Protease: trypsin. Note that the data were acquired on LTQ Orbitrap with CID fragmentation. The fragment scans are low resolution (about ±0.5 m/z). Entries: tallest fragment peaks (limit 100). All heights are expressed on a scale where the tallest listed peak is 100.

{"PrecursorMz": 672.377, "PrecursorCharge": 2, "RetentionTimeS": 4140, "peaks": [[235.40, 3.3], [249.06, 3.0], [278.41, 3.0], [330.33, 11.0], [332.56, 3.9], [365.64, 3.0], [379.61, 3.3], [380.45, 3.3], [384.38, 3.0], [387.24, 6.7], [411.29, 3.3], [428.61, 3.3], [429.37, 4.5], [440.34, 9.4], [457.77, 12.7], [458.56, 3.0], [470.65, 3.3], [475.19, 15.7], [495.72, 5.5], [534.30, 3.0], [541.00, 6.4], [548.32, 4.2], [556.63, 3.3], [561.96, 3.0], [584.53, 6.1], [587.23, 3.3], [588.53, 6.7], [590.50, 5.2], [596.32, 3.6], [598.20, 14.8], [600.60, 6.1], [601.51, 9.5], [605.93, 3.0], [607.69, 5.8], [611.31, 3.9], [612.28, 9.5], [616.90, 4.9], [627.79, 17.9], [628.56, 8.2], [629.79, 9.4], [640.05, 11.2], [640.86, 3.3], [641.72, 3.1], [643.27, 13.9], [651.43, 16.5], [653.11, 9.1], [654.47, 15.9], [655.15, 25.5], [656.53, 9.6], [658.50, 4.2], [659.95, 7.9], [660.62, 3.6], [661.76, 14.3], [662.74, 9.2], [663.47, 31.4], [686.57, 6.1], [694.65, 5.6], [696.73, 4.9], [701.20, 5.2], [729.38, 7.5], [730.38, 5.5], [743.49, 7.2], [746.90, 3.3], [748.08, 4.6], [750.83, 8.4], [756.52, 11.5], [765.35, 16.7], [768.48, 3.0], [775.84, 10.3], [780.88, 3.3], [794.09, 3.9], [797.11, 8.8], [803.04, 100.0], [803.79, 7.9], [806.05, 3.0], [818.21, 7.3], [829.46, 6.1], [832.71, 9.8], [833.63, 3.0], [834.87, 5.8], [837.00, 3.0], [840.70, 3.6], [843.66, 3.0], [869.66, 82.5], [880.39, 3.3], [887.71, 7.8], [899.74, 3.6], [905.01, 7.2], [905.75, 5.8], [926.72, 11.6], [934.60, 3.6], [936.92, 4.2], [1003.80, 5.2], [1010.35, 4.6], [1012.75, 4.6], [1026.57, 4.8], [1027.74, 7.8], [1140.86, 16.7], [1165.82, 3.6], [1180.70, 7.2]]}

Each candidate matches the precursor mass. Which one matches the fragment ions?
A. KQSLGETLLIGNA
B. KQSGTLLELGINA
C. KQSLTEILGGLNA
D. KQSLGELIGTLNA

D; KQSLGELIGTLNA. For the b and y ions, the match counts are 8 for A, 5 for B, 5 for C and 12 for D.

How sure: 0.98
What each peak is:
- 429.37: a4
- 440.34: b4-17
- 475.19: y5
- 588.53: y6
- 643.27: b6
- 663.47: prec-18^2
- 756.52: b7
- 869.66: b8
- 887.71: y9
- 926.72: b9
- 1027.74: b10
- 1140.86: b11